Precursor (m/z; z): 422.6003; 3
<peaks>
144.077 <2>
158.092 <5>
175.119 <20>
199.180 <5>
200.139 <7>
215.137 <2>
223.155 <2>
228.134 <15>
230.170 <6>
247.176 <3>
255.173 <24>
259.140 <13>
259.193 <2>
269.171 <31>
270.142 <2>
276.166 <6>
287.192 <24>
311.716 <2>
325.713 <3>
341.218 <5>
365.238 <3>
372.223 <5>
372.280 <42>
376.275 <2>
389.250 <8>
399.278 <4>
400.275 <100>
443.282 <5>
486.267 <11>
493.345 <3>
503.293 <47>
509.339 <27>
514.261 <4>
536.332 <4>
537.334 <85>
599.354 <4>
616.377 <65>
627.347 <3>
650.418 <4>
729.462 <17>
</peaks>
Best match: (tmt)-GIHIINLTR
Estimated probability: 99%
Other contenders: none close
PTMs: a TMT 6/10/11-plex tag on the N-terminus; Matched intensity: 89%
Labelled peaks: 158.092 y1-NH3, 175.119 y1, 200.139 int(IN-CO), 215.137 int(LT), 228.134 int(IN), 230.170 intact tag, 259.140 y2-NH3, 259.193 a1, 269.171 b3++, 276.166 y2, 287.192 b1, 325.713 b4++, 341.218 int(IIN), 365.238 y6++, 372.223 y3-NH3, 372.280 a2, 389.250 y3, 400.275 b2, 486.267 y4-NH3, 503.293 y4, 509.339 a3, 537.334 b3, 599.354 y5-NH3, 616.377 y5, 650.418 b4, 729.462 y6

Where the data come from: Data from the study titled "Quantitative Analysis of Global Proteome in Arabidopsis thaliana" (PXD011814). The sample material stems from Arabidopsis thaliana. The sample: material: seedling. The protease used was trypsin. Tandem mass spectra were obtained on Q Exactive by means of HCD fragmentation.